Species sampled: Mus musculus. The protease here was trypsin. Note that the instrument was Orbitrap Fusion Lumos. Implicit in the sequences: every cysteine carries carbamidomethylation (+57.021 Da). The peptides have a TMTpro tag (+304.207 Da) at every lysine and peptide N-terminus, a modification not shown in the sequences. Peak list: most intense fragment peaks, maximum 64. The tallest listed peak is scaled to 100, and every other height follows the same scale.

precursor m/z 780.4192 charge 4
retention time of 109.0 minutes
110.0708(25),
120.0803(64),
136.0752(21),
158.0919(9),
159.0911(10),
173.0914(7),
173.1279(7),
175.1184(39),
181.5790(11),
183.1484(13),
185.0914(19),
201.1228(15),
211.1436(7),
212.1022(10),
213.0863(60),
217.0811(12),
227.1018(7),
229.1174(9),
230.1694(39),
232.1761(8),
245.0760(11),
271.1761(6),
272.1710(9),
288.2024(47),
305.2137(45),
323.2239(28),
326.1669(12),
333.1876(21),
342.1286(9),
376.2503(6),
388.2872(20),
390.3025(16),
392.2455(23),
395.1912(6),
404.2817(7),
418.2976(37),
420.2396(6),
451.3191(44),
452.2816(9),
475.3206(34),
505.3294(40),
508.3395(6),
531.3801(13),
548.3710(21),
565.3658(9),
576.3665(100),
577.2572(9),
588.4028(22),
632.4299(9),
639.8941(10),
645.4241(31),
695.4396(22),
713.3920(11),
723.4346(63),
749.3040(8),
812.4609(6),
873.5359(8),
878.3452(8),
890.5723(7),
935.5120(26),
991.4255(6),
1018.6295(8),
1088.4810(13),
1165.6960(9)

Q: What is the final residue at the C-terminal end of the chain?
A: That is arginine (R).

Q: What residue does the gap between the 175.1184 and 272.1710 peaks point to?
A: Peak-to-peak difference 97.0526; matches proline (P), residue mass 97.0528.

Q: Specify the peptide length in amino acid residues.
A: Peptide length = 23 residues.

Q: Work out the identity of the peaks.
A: 175.12 y1 +R, 272.17 y2 +P, 890.57 y5 +SVK, 1018.63 y6 +Q, 1165.70 y7 +F, 639.89 y8++ +L, 392.25 b1 +S, 505.33 b2 +L, 576.37 b3 +A, 723.43 b4 +F, 935.51 b6 +PD, 158.09 y1-NH3, 548.37 a3, 695.44 a4, 120.08 imm(F), 305.21 tag ion

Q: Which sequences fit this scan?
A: SLAFPDLSEGSSTEDLFQSVKPR
How sure: 0.99

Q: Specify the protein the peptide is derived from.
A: WASH complex subunit 2 (Washc2, Q6PGL7), residues 1162 to 1184.